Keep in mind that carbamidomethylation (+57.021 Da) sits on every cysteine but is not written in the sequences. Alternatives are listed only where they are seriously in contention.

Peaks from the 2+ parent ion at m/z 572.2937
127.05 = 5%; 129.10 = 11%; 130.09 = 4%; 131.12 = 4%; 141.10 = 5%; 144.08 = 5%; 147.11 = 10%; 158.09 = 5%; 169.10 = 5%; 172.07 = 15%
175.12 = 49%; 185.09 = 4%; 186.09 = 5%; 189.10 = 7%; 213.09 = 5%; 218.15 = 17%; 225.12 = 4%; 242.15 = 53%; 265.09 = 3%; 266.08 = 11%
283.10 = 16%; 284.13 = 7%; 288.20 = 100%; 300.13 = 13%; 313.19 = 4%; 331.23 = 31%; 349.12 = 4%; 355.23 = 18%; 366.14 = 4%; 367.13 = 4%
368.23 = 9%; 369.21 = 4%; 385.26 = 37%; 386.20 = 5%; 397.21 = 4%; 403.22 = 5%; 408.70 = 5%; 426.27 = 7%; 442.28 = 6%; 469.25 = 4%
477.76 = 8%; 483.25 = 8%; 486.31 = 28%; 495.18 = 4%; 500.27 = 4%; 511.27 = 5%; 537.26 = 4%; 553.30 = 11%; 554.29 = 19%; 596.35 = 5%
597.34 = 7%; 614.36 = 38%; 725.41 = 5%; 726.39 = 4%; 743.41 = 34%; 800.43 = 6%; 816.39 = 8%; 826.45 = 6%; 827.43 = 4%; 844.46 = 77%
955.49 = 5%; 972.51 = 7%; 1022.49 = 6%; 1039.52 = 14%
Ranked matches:
1. NGQTEQTPLR (99%)
Chemical formula: C46H78N16O18
Calculated monoisotopic mass: 1142.5680 Da
Explained intensity: 58%
Backbone bonds with an ion: 8 of 9
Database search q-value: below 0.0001
Neutral mass: 1142.573 Da
Residues whose order the peaks leave open: N1-G2
Fragment annotation:
127.05 = 5% unassigned; 129.10 = 11% unassigned; 130.09 = 4% unassigned; 131.12 = 4% unassigned; 141.10 = 5% unassigned; 144.08 = 5% a2; 147.11 = 10% unassigned; 158.09 = 5% y1-NH3; 169.10 = 5% unassigned; 172.07 = 15% b2
175.12 = 49% y1; 185.09 = 4% unassigned; 186.09 = 5% GQ internal; 189.10 = 7% unassigned; 213.09 = 5% unassigned; 218.15 = 17% unassigned; 225.12 = 4% unassigned; 242.15 = 53% unassigned; 265.09 = 3% unassigned; 266.08 = 11% unassigned
283.10 = 16% b3-NH3; 284.13 = 7% unassigned; 288.20 = 100% y2; 300.13 = 13% b3; 313.19 = 4% unassigned; 331.23 = 31% unassigned; 349.12 = 4% unassigned; 355.23 = 18% unassigned; 366.14 = 4% unassigned; 367.13 = 4% unassigned
368.23 = 9% y3-NH3; 369.21 = 4% unassigned; 385.26 = 37% y3; 386.20 = 5% unassigned; 397.21 = 4% unassigned; 403.22 = 5% unassigned; 408.70 = 5% unassigned; 426.27 = 7% unassigned; 442.28 = 6% unassigned; 469.25 = 4% unassigned
477.76 = 8% y8-H2O^2; 483.25 = 8% unassigned; 486.31 = 28% y4; 495.18 = 4% unassigned; 500.27 = 4% unassigned; 511.27 = 5% unassigned; 537.26 = 4% unassigned; 553.30 = 11% unassigned; 554.29 = 19% unassigned; 596.35 = 5% y5-H2O
597.34 = 7% y5-NH3; 614.36 = 38% y5; 725.41 = 5% unassigned; 726.39 = 4% y6-NH3; 743.41 = 34% y6; 800.43 = 6% unassigned; 816.39 = 8% unassigned; 826.45 = 6% y7-H2O; 827.43 = 4% y7-NH3; 844.46 = 77% y7
955.49 = 5% y8-NH3; 972.51 = 7% y8; 1022.49 = 6% unassigned; 1039.52 = 14% unassigned

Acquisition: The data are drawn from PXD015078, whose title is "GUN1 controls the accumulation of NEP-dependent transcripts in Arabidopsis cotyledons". The biological material was derived from Arabidopsis thaliana. Recorded for this sample: strain: Col-0; genotype: wild type; material: seedlings (cotyledons); treatment: none (no lincomycin); time: 6 days after sowing; extract: soluble protein fraction. Protease: trypsin. Which instrument? Q Exactive.